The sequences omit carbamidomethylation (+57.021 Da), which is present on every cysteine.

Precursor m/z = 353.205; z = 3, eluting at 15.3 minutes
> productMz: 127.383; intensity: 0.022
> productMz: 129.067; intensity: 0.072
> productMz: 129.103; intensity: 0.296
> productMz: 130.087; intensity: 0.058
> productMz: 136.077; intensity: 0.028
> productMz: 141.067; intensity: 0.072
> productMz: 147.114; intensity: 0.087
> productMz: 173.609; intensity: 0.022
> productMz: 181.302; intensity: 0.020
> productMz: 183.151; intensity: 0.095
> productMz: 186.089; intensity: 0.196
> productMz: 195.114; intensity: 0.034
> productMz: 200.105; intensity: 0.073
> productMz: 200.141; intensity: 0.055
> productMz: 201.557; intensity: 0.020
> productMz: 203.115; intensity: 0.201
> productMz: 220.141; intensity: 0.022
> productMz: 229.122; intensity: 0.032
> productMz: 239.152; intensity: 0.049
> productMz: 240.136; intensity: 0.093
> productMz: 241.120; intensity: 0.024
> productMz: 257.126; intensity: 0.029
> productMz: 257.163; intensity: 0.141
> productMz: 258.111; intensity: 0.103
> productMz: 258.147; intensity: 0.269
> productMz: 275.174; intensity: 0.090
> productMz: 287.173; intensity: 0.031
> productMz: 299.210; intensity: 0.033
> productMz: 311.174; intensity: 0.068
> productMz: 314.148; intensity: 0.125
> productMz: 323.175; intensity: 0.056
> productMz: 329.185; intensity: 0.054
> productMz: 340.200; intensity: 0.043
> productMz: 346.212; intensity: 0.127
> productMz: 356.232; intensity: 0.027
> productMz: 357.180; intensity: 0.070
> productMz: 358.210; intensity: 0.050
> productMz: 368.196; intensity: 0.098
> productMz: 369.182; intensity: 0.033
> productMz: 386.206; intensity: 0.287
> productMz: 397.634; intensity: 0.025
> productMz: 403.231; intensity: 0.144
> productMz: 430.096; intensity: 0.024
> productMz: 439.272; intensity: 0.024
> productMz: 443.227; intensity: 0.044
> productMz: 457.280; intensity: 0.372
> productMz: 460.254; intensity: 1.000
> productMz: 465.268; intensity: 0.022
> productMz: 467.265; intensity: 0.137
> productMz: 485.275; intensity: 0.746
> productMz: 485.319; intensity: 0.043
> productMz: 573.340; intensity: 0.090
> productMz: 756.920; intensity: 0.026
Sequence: KAGEVIGGAQK
ID confidence: secure
PTMs: none; Molecular formula: C45H80N14O15; Bond coverage: 9 of 10; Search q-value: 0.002; Protein: Perilipin-4-like isoform X1 (LOC113502218, A0A7E5WFK9); Protein positions: 48-58; Precursor neutral mass: 1056.593 Da; Residues the ladder does not order: K1-A2
Fragment ions: {"int(AG)": 129.07, "y1-H2O": 129.10, "y1-NH3": 130.09, "y1": 147.11, "y3(2+)": 173.61, "int(GGA)": 186.09, "int(AQ)": 200.11, "b2": 200.14, "int(EV)": 229.12, "b3-H2O": 239.15, "b3-NH3": 240.14, "int(GAQ)": 257.13, "b3": 257.16, "int(AGE)": 258.11, "y2-NH3": 258.15, "y2": 275.17, "y6(2+)": 287.17, "int(GGAQ)": 314.15, "y3-NH3": 329.19, "y3": 346.21, "int(AGEV)": 357.18, "a4": 358.21, "b4-H2O": 368.20, "b4-NH3": 369.18, "b4": 386.21, "y4": 403.23, "y5-NH3": 443.23, "a5": 457.28, "y5": 460.25, "b5-H2O": 467.27, "b5": 485.28, "y6": 573.34}

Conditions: Organism: Trichoplusia ni. Experimental condition: strain: High Five cells; material: purified recombinant human UBR4/KCMF1/CALM1 complex with copurified insect proteins; extract: HisTrap affinity and size-exclusion purification. Enzymatic digestion was performed using trypsin. Acquired on Orbitrap Exploris 480 with HCD.